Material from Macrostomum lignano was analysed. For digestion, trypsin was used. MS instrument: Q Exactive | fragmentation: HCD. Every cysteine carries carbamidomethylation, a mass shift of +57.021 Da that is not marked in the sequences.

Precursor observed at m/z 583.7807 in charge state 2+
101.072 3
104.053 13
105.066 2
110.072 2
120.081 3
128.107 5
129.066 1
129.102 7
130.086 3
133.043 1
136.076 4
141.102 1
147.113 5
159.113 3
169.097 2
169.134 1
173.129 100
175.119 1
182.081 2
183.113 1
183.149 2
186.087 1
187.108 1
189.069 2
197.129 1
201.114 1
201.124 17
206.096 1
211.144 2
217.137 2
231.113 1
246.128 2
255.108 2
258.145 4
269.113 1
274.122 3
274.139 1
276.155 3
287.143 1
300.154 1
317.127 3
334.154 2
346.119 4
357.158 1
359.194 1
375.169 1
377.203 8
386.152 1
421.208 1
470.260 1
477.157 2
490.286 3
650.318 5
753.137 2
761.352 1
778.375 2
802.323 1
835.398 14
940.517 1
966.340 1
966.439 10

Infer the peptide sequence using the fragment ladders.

Precursor record: m/z 583.7807 | charge 2+ | neutral mass 1165.547 Da.

Reading from the C-terminal end, the y series starts at water plus a proton (19.018):
y1 147.113: +128.095 = K
y2 276.155: +129.042 = E
y3 377.203: +101.048 = T
y4 490.286: +113.083 = L/I
y5 650.318: +160.032 = C(+57.02)
y6 778.375: +128.057 = Q
y7 835.398: +57.023 = G
y8 966.439: +131.041 = M
The last y ion falls 200.12 short of MH+, which corresponds to maybe L/I + S, or T + V; order not shown

The steps fix [gap 200.12]MGQCLTEK, where a mass stands for residues that they leave open. L is written for L/I.

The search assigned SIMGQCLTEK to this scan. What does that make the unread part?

- SI: calculated 200.116, observed 200.12
Peptide mass: 1165.547 Da (calculated).

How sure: 99%
Peak labels: 101.072 (immonium Q), 104.053 (immonium M), 129.102 (y1-H2O), 130.086 (y1-NH3), 133.043 (immonium C(cam)), 147.113 (y1), 173.129 (a2), 183.113 (b2-H2O), 186.087 (internal GQ), 189.069 (internal MG), 201.124 (b2), 246.128 (internal CL-CO), 258.145 (y2-H2O), 274.122 (internal CL), 276.155 (y2), 317.127 (internal MGQ), 346.119 (internal GQC), 357.158 (internal CLT-H2O), 359.194 (y3-H2O), 375.169 (internal CLT), 377.203 (y3), 477.157 (internal MGQC), 490.286 (y4), 650.318 (y5), 761.352 (y6-NH3), 778.375 (y6), 835.398 (y7), 966.439 (y8)